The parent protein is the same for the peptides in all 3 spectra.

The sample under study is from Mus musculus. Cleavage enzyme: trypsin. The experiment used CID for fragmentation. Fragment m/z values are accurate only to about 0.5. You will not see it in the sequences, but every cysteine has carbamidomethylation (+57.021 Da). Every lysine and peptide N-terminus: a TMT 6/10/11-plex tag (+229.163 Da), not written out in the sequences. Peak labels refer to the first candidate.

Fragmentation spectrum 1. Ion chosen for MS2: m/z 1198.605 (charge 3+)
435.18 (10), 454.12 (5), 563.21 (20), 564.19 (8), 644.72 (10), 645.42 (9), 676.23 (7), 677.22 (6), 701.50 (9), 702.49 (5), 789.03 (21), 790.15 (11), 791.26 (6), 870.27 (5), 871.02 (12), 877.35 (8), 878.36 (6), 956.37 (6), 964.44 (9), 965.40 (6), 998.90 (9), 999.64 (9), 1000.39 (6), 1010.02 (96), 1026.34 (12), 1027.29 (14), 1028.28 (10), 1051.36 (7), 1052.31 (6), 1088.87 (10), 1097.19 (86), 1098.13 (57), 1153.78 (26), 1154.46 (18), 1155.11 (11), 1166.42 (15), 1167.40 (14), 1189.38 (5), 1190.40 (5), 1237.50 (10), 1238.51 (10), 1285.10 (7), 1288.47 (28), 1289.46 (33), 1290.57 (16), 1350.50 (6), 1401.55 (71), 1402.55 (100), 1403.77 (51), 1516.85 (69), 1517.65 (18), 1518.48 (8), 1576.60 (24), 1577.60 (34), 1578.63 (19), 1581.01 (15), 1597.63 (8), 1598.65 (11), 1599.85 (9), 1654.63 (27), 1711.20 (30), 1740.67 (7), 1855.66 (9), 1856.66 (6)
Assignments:
y3: 435.18
y4: 563.21
y5: 676.23
y7: 877.35
y8: 964.44
y9: 1051.36
y10: 1166.42
y11: 1237.50
y14: 1576.60
y14^2: 789.03
y15^2: 870.27
y17^2: 998.90
y19^2: 1097.19
y20^2: 1153.78
y22^2: 1285.10
b7: 1026.34
b8: 1189.38
b9: 1288.47
b9^2: 644.72
b10: 1401.55
b12: 1597.63
b23^2: 1402.55
b15-18^2: 1000.39
y4 M+1: 564.19
y8 M+1: 965.40
Interpretation: VQGYEGYYVLPVEQYPELADSSSNIQFLR [secure]

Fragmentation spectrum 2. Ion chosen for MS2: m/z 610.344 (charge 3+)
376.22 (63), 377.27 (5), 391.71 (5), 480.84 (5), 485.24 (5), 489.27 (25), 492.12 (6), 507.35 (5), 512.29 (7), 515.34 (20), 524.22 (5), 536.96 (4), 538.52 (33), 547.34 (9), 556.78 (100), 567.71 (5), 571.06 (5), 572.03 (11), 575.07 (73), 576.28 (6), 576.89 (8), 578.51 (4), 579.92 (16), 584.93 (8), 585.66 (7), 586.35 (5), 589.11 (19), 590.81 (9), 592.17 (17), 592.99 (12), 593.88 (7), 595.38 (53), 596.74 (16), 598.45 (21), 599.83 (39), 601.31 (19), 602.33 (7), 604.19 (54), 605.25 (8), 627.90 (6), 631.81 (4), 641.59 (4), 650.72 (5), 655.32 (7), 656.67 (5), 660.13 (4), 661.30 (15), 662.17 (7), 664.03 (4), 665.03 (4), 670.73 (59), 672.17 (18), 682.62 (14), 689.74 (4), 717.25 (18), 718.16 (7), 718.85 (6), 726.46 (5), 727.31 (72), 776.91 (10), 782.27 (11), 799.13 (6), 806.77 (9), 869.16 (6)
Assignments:
y1: 376.22
y2: 489.27
y3: 604.19
y4: 717.25
b3: 572.03
b5: 782.27
b8^2: 556.78
b10^2: 670.73
b11^2: 727.31
y7-18^2: 515.34
y1 M+1: 377.27
y3 M+1: 605.25
y4 M+1: 718.16
Interpretation: NNNPLSNELDLK [secure]

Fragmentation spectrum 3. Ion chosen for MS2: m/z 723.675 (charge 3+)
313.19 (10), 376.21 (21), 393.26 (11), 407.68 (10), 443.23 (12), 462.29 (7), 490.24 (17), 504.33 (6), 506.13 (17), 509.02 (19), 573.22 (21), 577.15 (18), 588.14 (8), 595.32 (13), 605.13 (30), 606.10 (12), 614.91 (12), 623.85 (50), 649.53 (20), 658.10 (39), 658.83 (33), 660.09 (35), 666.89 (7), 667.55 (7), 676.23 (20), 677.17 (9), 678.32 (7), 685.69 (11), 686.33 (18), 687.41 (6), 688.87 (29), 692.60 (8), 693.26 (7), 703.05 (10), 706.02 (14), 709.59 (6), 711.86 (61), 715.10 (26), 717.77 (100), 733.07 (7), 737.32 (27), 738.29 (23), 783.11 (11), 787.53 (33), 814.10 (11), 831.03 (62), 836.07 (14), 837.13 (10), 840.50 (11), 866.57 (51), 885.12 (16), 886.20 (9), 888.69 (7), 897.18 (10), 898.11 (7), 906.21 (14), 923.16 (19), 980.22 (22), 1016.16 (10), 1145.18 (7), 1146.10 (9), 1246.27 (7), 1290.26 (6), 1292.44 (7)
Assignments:
y1: 376.21
y2: 490.24
y3: 605.13
y4: 676.23
y5: 836.07
y6: 923.16
y6^2: 462.29
y8^2: 577.15
b5: 715.10
b6: 814.10
b8: 1016.16
b8^2: 509.02
b9: 1145.18
b10: 1246.27
b10^2: 623.85
b13^2: 783.11
b14^2: 840.50
b15^2: 897.18
y3-17: 588.14
y6-17: 906.21
b10-18^2: 614.91
b11-18^2: 658.10
b9^2 or a4: 573.22
parent-18^3: 717.77
y3 M+1: 606.10
y4 M+1: 677.17
Interpretation: GPGCNVAMETSCADNK [secure]

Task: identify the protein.
Teneurin-2 (Tenm2, Q9WTS5).